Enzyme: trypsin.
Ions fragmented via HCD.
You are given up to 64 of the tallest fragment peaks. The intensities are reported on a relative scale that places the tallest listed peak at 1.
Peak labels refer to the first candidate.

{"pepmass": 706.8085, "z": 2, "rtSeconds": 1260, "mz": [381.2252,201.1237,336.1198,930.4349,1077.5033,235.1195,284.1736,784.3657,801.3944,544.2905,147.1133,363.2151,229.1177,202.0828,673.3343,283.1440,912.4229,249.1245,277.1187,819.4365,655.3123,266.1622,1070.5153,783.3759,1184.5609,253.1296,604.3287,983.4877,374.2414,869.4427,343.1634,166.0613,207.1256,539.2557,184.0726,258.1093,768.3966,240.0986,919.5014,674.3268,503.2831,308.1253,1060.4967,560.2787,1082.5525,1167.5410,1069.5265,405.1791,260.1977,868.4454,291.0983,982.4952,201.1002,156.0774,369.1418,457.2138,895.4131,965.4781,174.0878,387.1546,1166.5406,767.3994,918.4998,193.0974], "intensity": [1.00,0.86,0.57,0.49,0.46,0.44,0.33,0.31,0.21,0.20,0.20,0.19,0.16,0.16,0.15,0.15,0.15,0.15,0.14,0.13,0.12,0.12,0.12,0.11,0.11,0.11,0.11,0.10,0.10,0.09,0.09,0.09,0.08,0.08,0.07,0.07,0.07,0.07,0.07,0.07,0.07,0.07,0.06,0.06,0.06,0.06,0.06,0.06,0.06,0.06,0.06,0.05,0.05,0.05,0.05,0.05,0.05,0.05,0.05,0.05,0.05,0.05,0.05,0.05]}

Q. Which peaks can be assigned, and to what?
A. 147.1133 = y1, 284.1736 = y2, 381.2252 = y3, 544.2905 = y4, 673.3343 = y5, 801.3944 = y6, 930.4349 = y7, 1077.5033 = y8, 539.2557 = y8(2+), 336.1198 = b3, 266.1622 = y2-H2O, 363.2151 = y3-H2O, 783.3759 = y6-H2O, 784.3657 = y6-NH3, 912.4229 = y7-H2O, 308.1253 = a3, 207.1256 = internal PH-CO, 235.1195 = internal PH, 240.0986 = internal EQ-H2O, 249.1245 = internal FE-CO, 258.1093 = internal EQ, 277.1187 = internal FE, 369.1418 = internal EQE-H2O, 387.1546 = internal EQE, 405.1791 = internal FEQ

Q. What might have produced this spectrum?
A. DGYFEQEYPHK
Est. probability: 0.99

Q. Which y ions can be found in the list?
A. y1, y2, y3, y4, y5, y6, y7 and y8.

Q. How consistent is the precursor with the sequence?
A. The m/z calculates to 706.8095, so the error is -1.4 ppm.